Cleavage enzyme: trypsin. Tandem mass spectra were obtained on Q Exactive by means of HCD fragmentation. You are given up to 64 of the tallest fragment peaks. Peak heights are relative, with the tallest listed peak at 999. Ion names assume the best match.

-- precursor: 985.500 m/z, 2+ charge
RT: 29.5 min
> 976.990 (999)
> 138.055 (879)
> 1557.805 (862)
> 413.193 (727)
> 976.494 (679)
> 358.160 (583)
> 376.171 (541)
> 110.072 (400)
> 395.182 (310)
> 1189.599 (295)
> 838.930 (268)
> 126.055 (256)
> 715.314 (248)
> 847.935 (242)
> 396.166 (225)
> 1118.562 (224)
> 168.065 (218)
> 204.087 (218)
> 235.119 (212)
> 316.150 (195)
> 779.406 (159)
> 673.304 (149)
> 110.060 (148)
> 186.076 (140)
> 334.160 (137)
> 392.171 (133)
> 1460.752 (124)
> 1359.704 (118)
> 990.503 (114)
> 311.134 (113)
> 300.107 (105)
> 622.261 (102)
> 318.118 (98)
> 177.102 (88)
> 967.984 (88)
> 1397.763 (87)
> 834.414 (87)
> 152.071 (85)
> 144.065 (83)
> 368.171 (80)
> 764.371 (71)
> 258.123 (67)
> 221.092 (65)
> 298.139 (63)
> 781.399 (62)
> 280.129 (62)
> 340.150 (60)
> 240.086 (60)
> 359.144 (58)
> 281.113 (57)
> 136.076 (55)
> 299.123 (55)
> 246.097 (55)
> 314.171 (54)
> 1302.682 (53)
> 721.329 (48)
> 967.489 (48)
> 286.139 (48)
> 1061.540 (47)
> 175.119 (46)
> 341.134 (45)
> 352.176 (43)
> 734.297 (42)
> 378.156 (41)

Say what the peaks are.
imm H = 110.07, y1 = 175.12, int. HP = 235.12, b2-18 = 258.12, y3 = 392.17, b3-18 = 395.18, b3-17 = 396.17, b3 = 413.19, y5 = 622.26, y6 = 721.33, b7-17 = 764.37, y16(2+) = 779.41, b7 = 781.40, y7 = 834.41, y17-18(2+) = 838.93, y17(2+) = 847.94, precursor-18(2+) = 976.49, precursor-17(2+) = 976.99, y9 = 990.50, y10 = 1061.54, y11 = 1118.56, y12 = 1189.60, y13 = 1302.68, y14 = 1359.70, y15 = 1460.75, y16 = 1557.81

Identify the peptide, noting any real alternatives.
1. QFHPTGIAGAGVLVTEGC(cam)R, probability 0.99

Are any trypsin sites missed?
No missed cleavages.

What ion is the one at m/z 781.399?
m/z 781.399 is labelled b7, which refers to the first 7 residues (QFHPTGI), charge 1+.